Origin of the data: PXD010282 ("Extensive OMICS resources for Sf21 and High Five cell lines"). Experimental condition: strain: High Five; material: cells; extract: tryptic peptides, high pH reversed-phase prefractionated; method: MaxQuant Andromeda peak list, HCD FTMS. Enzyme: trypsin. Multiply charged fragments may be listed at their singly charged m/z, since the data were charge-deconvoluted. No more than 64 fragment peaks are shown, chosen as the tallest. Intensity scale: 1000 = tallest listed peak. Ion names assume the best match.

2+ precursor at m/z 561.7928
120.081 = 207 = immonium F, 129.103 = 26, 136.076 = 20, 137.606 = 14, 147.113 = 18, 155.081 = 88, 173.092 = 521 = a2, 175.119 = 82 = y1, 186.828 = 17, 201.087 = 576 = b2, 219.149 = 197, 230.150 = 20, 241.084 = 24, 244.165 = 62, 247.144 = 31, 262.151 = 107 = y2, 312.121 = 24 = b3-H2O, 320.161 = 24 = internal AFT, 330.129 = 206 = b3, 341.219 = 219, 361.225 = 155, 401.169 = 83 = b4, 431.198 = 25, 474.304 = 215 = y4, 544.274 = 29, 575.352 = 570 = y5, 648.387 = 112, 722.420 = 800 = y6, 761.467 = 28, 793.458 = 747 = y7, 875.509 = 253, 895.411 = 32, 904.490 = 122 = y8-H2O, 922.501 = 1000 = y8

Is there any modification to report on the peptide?
No, none.

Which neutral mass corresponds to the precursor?
The value is 1121.571 Da, the product of (m/z − 1.00728) and 2.

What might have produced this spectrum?
AEEAFTLVSR 0.99